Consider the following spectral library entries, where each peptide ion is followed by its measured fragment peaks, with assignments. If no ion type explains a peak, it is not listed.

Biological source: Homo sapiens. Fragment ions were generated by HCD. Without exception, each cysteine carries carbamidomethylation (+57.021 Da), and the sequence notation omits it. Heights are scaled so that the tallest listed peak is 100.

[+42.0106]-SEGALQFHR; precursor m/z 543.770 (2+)
110.07 14 immonium H
120.08 17 immonium F
130.05 22 b1+
158.09 7 y1-NH3+
175.12 62 y1+
187.07 11 int(EG)
240.10 7 int(EGA-H2O)
241.08 45 b2-H2O+
242.15 10 int(LQ)
258.11 5 int(EGA)
259.09 18 b2+
285.13 5 int(FH)
285.65 5 y4-NH3++
295.15 5 y2-NH3+
298.10 14 b3-H2O+
312.18 23 y2+
316.11 100 b3+
350.70 9 y5++
369.14 10 b4-H2O+
387.15 32 b4+
414.73 7 y7++
442.22 5 y3-NH3+
459.25 52 y3+
470.24 5 y8-H2O++
500.24 5 b5+
569.30 10 y4-H2O+
570.28 18 y4-NH3+
587.31 61 y4+
683.37 5 y5-NH3+
700.39 60 y5+
771.43 20 y6+
828.45 35 y7+
957.49 5 y8+
ID confidence: very high